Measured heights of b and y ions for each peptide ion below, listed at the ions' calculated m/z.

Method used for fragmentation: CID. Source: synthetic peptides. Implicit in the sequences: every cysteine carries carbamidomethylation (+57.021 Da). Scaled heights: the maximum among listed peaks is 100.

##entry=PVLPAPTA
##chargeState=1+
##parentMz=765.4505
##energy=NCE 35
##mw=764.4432
Mass | rel. int. | ion
:--- | :--- | :---
456.25 | 100.0 | y5
288.16 | 38.0 | y3
478.30 | 29.0 | b5
569.33 | 23.0 | y6
676.40 | 23.0 | b7
310.21 | 3.0 | b3
359.19 | 2.0 | y4
407.27 | 2.0 | b4
575.36 | 2.0 | b6
//

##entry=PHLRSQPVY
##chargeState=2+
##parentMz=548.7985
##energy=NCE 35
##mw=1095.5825
Mass | rel. int. | ion
:--- | :--- | :---
458.26 | 100.0 | b8²⁺
408.73 | 37.0 | b7²⁺
719.39 | 31.0 | b6
862.48 | 15.0 | y7
378.20 | 10.0 | y3
500.27 | 10.0 | y8²⁺
235.12 | 9.0 | b2
360.20 | 9.0 | b6²⁺
749.39 | 4.0 | y6
915.52 | 3.0 | b8
504.30 | 2.0 | b4
//

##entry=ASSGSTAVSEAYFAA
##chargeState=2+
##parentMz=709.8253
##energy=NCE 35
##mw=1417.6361
Mass | rel. int. | ion
:--- | :--- | :---
758.34 | 100.0 | y7
661.32 | 72.8 | b8
857.40 | 36.4 | y8
1111.49 | 36.4 | b12
948.43 | 27.3 | b11
471.22 | 22.7 | y4
1258.56 | 22.7 | b13
542.26 | 18.2 | y5
562.25 | 18.2 | b7
877.39 | 18.2 | b10
308.16 | 13.6 | y3
671.30 | 13.6 | y6
748.35 | 9.1 | b9
928.44 | 9.1 | y9
//

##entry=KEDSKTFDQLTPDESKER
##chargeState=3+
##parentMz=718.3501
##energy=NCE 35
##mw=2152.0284
Mass | rel. int. | ion
:--- | :--- | :---
860.41 | 100.0 | y7
861.40 | 40.0 | b15²⁺
1012.97 | 35.0 | y17²⁺
961.46 | 25.0 | y8
430.71 | 23.0 | y7²⁺
948.45 | 19.0 | y16²⁺
647.32 | 17.0 | b11²⁺
648.33 | 15.0 | y5
890.94 | 15.0 | y15²⁺
588.30 | 12.0 | b5
951.44 | 11.0 | b8
481.23 | 9.0 | y8²⁺
519.29 | 6.0 | y4
763.36 | 6.0 | y6
783.38 | 6.0 | y13²⁺
989.97 | 6.0 | b17²⁺
1293.63 | 6.0 | b11
476.22 | 5.0 | b8²⁺
601.80 | 5.0 | y10²⁺
1074.54 | 5.0 | y9
373.17 | 4.0 | b3
596.80 | 4.0 | b10²⁺
753.36 | 4.0 | b13²⁺
1192.58 | 4.0 | b10
689.35 | 3.0 | b6
847.42 | 3.0 | y14²⁺
1202.60 | 3.0 | y10
432.26 | 2.0 | y3
460.20 | 2.0 | b4
540.25 | 2.0 | b9²⁺
659.32 | 2.0 | y11²⁺
732.85 | 2.0 | y12²⁺
836.41 | 2.0 | b7
1079.50 | 2.0 | b9
537.77 | 1.0 | y9²⁺
695.85 | 1.0 | b12²⁺
817.88 | 1.0 | b14²⁺
925.44 | 1.0 | b16²⁺
//

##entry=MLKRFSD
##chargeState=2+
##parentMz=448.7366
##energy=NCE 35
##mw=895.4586
Mass | rel. int. | ion
:--- | :--- | :---
652.34 | 100.0 | y5
383.22 | 49.0 | y6²⁺
524.25 | 34.0 | y4
326.67 | 32.0 | y5²⁺
765.43 | 28.0 | y6
245.13 | 17.0 | b2
382.22 | 15.0 | b6²⁺
373.23 | 9.0 | b3
368.15 | 8.0 | y3
529.33 | 8.0 | b4
676.40 | 6.0 | b5
221.08 | 5.0 | y2
338.70 | 2.0 | b5²⁺
763.43 | 1.0 | b6
//

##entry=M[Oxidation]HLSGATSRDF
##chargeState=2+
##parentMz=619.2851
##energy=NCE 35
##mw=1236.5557
Mass | rel. int. | ion
:--- | :--- | :---
840.38 | 100.0 | y8
953.47 | 64.0 | y9
536.75 | 45.0 | b10²⁺
398.19 | 38.0 | b3
753.35 | 31.0 | y7
285.10 | 28.0 | b2
545.77 | 16.0 | y10²⁺
524.25 | 11.0 | y4
479.23 | 10.0 | b9²⁺
485.22 | 10.0 | b4
696.33 | 8.0 | y6
625.29 | 7.0 | y5
542.24 | 4.0 | b5
714.32 | 4.0 | b7
437.21 | 3.0 | y3
1090.53 | 3.0 | y10
613.28 | 2.0 | b6
801.36 | 1.0 | b8
1072.48 | 1.0 | b10
//

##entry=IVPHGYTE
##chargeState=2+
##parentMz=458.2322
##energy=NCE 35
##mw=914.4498
Mass | rel. int. | ion
:--- | :--- | :---
703.30 | 100.0 | y6
213.16 | 31.0 | b2
768.40 | 11.0 | b7
667.36 | 9.0 | b6
249.11 | 7.0 | y2
148.06 | 5.0 | y1
352.16 | 4.0 | y6²⁺
384.71 | 2.0 | b7²⁺
447.27 | 2.0 | b4
401.69 | 1.0 | y7²⁺
802.37 | 1.0 | y7
//

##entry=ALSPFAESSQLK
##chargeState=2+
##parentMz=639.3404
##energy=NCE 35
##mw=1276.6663
Mass | rel. int. | ion
:--- | :--- | :---
503.76 | 100.0 | y9²⁺
547.28 | 89.0 | y10²⁺
1006.52 | 37.0 | y9
1093.55 | 19.0 | y10
762.40 | 11.0 | y7
272.16 | 10.0 | b3
691.36 | 10.0 | y6
562.32 | 8.0 | y5
587.32 | 5.0 | b6
909.47 | 5.0 | y8
475.29 | 4.0 | y4
716.36 | 4.0 | b7
455.24 | 3.0 | y8²⁺
1131.57 | 3.0 | b11
185.13 | 2.0 | b2
516.28 | 2.0 | b5
803.39 | 2.0 | b8
1018.48 | 2.0 | b10
260.20 | 1.0 | y2
388.26 | 1.0 | y3
//

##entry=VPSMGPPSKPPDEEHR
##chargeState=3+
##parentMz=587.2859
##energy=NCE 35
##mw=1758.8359
Mass | rel. int. | ion
:--- | :--- | :---
782.34 | 100.0 | y6
644.82 | 87.3 | y11²⁺
673.33 | 74.6 | y12²⁺
440.20 | 69.8 | y7²⁺
738.85 | 30.2 | y13²⁺
569.28 | 28.6 | b6
881.45 | 22.2 | b9
830.89 | 20.6 | y15²⁺
570.26 | 19.1 | y4
879.40 | 17.5 | y7
312.18 | 12.7 | y2
441.22 | 12.7 | y3
724.84 | 11.1 | b14²⁺
472.22 | 9.5 | b5
793.37 | 7.9 | b15²⁺
415.20 | 6.4 | b4
596.29 | 6.4 | y10²⁺
284.16 | 4.8 | b3
753.36 | 4.8 | b8
197.13 | 3.2 | b2
489.76 | 3.2 | b10²⁺
504.25 | 3.2 | y8²⁺
547.76 | 3.2 | y9²⁺
685.29 | 3.2 | y5
175.12 | 1.6 | y1
391.68 | 1.6 | y6²⁺
660.32 | 1.6 | b13²⁺
//

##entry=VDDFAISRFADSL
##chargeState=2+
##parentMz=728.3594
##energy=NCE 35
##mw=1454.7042
Mass | rel. int. | ion
:--- | :--- | :---
662.81 | 100.0 | b12²⁺
661.32 | 94.0 | b6
795.40 | 87.0 | y7
1122.56 | 78.0 | b10
904.45 | 52.0 | b8
908.48 | 48.0 | y8
619.30 | 40.0 | b11²⁺
1237.58 | 34.0 | b11
1051.52 | 33.0 | b9
552.27 | 31.0 | y5
708.37 | 29.0 | y6
548.24 | 27.0 | b5
979.52 | 27.0 | y9
561.78 | 24.0 | b10²⁺
678.83 | 22.0 | y12²⁺
334.16 | 18.0 | y3
219.13 | 9.0 | y2
526.26 | 9.0 | b9²⁺
330.13 | 7.0 | b3
477.20 | 7.0 | b4
748.35 | 7.0 | b7
563.80 | 6.0 | y10²⁺
621.31 | 6.0 | y11²⁺
405.20 | 5.0 | y4
1126.59 | 5.0 | y10
398.20 | 3.0 | y7²⁺
1324.62 | 3.0 | b12
354.69 | 2.0 | y6²⁺
452.73 | 2.0 | b8²⁺
490.26 | 2.0 | y9²⁺
1241.62 | 2.0 | y11
1356.64 | 1.0 | y12
//

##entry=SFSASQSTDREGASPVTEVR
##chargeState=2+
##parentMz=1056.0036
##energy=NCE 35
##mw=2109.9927
Mass | rel. int. | ion
:--- | :--- | :---
600.82 | 100.0 | y11²⁺
915.49 | 75.4 | y9
1200.63 | 71.9 | y11
700.40 | 54.4 | y6
1837.82 | 49.1 | b18
1196.52 | 33.3 | b11
787.43 | 28.1 | y7
911.37 | 28.1 | b9
1411.61 | 26.3 | b14
1936.89 | 24.6 | b19
1044.53 | 22.8 | y10
895.44 | 21.1 | y17²⁺
1012.49 | 19.3 | y19²⁺
752.37 | 17.5 | y14²⁺
859.92 | 15.8 | y16²⁺
1253.54 | 15.8 | b12
796.35 | 14.0 | b8
858.47 | 14.0 | y8
1607.73 | 14.0 | b16
708.86 | 12.3 | y13²⁺
1324.58 | 12.3 | b13
658.33 | 10.5 | y12²⁺
1067.48 | 10.5 | b10
854.89 | 8.8 | b17²⁺
938.95 | 8.8 | y18²⁺
403.23 | 7.0 | y3
504.28 | 5.3 | y4
603.35 | 5.3 | y5
608.27 | 5.3 | b6
627.27 | 5.3 | b12²⁺
968.95 | 5.3 | b19²⁺
1503.74 | 5.3 | y14
1708.78 | 5.3 | b17
534.24 | 3.5 | b10²⁺
706.31 | 3.5 | b14²⁺
754.83 | 3.5 | b15²⁺
1508.66 | 3.5 | b15
598.76 | 1.8 | b11²⁺
1631.80 | 1.8 | y15
//